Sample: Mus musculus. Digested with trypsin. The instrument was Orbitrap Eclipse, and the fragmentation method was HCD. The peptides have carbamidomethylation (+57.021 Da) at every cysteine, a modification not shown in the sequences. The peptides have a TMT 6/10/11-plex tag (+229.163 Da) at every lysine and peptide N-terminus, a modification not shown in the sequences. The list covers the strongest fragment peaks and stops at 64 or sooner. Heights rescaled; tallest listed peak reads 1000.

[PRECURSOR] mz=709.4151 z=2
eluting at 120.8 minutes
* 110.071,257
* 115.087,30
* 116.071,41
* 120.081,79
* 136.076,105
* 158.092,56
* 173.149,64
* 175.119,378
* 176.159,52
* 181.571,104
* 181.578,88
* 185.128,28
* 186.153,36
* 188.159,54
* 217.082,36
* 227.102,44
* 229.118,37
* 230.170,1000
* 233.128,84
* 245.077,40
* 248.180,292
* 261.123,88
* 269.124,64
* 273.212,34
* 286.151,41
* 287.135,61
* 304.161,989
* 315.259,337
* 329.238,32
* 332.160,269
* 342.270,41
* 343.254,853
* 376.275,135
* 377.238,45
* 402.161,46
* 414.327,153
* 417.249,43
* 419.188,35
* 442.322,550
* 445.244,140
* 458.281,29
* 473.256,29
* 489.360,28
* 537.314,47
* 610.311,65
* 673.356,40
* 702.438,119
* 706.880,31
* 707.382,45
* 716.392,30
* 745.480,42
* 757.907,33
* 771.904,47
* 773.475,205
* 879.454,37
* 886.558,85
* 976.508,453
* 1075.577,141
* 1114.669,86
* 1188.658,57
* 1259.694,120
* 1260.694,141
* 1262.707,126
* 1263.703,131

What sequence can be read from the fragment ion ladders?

From precursor m/z 709.4151 and charge 2+, the neutral mass comes to 1416.816 Da.

y fragments, read from the C-terminus, starting with one water and one proton (19.018):
y1 175.119: +156.101 = R
y2 304.161: +129.042 = E
y3 419.188: +115.027 = D
y? 716.392: +297.204 = an open gap
y? 879.454: +163.062 = Y
y? 976.508: +97.054 = P
y? 1075.577: +99.069 = V
Step from the last y ion to MH+: 342.25 = L/I with the terminal +229.16

Start at 1.007 (a proton) and follow the b series from the N-terminus:
b1 343.254: +342.247 = L/I with the terminal +229.16
b2 442.322: +99.068 = V
b4 702.438: +260.116 = a gap that fits L/I + M(+15.99), or P + Y (order open)
b5 773.475: +71.037 = A
b6 886.558: +113.083 = L/I
b8 1114.669: +228.111 = a gap that fits D + L/I, or E + V, or M + P (order open)
Final b -> MH+ less water: 285.14 = a gap that fits E + R, or V + W (order open)

Across the two ladders, b 886.558 to the complement of y 419.188: 113.08 = L/I

The peptide matched here is LVPYALLDER; its mass is calculated as 1416.818 Da. Caveat: nothing in these steps tells L from I.

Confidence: firm
What each peak is: imm. Y = 136.076; y1-NH3 = 158.092; y1 = 175.119; internal-AL = 185.128; internal-DE-CO = 217.082; internal-LD = 229.118; cleaved tag = 230.170; internal-PY-CO = 233.128; internal-DE = 245.077; internal-PY = 261.123; y2-H2O = 286.151; y2-NH3 = 287.135; y2 = 304.161; a1 = 315.259; internal-PYA = 332.160; b1 = 343.254; y3-NH3 = 402.161; a2 = 414.327; y3 = 419.188; b2 = 442.322; internal-PYAL = 445.244; internal-PYALLD = 673.356; b4 = 702.438; y6 = 716.392; a5 = 745.480; b5 = 773.475; y7 = 879.454; b6 = 886.558; y8 = 976.508; y9 = 1075.577; b8 = 1114.669